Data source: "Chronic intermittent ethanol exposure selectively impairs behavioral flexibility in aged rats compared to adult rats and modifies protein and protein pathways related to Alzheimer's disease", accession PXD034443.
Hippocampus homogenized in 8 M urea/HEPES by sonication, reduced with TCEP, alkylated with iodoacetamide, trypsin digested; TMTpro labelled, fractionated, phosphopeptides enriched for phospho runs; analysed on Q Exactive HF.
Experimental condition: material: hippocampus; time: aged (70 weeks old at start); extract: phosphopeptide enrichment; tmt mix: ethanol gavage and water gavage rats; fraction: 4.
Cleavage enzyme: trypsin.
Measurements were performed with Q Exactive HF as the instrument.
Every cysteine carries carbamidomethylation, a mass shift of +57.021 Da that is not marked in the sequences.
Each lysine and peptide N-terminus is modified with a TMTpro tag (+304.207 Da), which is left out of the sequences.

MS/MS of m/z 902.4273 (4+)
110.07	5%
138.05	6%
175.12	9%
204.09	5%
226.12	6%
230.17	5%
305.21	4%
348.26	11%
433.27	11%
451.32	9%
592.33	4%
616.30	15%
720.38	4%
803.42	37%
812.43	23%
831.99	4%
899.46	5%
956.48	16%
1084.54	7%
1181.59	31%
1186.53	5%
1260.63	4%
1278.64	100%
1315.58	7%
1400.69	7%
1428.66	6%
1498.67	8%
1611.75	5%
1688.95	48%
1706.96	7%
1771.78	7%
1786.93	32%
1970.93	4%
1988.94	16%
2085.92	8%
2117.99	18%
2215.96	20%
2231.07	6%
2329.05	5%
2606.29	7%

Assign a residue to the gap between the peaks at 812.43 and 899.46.
Gap 87.03: serine (S), residue mass 87.03.

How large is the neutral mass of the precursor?
3605.680 Da, i.e. (m/z − 1.00728) × 4.

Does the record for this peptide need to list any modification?
Affirmative: phosphorylation on T5.

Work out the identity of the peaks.
y1 at 175.12, y5 at 616.30, y7 at 812.43, y8 at 899.46, y9 at 956.48, y10 at 1084.54, y11 at 1181.59, y12 at 1278.64, b3 at 592.33, b4 at 720.38, b10 at 1498.67, b11 at 1611.75, b12 at 1771.78, b16 at 2215.96, b17 at 2329.05, y12-H2O at 1260.63, b5-H3PO4 at 803.42, b10-H3PO4 at 1400.69, b15-H3PO4 at 1988.94, b16-H3PO4 at 2117.99, b17-H3PO4 at 2231.07, internal PQ at 226.12, immonium H at 110.07, cleaved tag at 305.21

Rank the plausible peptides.
  TGEQT[Phospho]PPHEHICLSDELPPQGSPVPTQDR (firm, 99%)